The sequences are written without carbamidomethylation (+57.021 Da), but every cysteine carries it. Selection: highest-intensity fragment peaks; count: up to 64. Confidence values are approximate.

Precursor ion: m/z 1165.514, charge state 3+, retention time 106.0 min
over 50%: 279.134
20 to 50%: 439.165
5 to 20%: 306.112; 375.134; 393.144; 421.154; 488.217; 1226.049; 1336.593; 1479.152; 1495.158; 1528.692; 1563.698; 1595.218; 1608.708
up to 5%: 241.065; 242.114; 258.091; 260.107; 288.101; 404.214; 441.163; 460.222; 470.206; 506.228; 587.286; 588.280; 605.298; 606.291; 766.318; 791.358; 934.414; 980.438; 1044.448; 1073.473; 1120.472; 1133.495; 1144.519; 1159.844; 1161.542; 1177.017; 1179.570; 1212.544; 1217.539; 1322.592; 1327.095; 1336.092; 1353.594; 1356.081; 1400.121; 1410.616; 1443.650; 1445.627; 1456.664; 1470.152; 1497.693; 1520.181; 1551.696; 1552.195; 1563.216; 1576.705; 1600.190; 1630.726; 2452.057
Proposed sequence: M(ox)SASIVADTAQCFSTHHFACLVGYGASAVCPY
Confidence: probable
Close rivals: none
Modified residues: oxidation on M1
Chemical formula: C151H224N40O48S4
Backbone bonds with an ion: 12 of 31
Cleavage: one end was not made by the enzyme
Residues the ladder does not order: M1-S2, A7-D8, T9-V22, G23-Y24, G25-A26, S27-A28, P31-Y32
Annotation:
mz,ion
279.134,y2
439.165,y3
1044.448,y10
1445.627,y26++
1495.158,y27++
1551.696,y28++
1595.218,y29++
1630.726,y30++
306.112,b3
393.144,b4
506.228,b5
605.298,b6
791.358,b8
1226.049,b22++
1336.092,b24++
1400.121,b26++
1479.152,b28++
1528.692,b29++
1608.708,b30++
421.154,y3-H2O
242.114,b3-CH4SO
288.101,b3-H2O
375.134,b4-H2O
488.217,b5-H2O
587.286,b6-H2O
1217.539,b22-NH3++
1327.095,b24-H2O++
1356.081,b25-NH3++
1470.152,b28-H2O++
1520.181,b29-NH3++
1600.190,b30-NH3++
1159.844,p-NH3+++
258.091,int CP
260.107,int VC
1336.593,b24++ M+1
1552.195,y28++ M+1

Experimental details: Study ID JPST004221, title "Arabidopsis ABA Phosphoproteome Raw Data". Organism(s): Arabidopsis thaliana. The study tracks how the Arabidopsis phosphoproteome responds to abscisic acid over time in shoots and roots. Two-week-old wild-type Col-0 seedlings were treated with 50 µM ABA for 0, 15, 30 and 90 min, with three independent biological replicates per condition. Sample details: strain: Col-0; genotype: wild type; material: shoot; treatment: abscisic acid (ABA); dose: 50 µM; time: 90 min; extract: phosphopeptide enrichment (HAMMOC). Digestion of the proteins employed trypsin. Spectra from Q Exactive, fragmentation method HCD.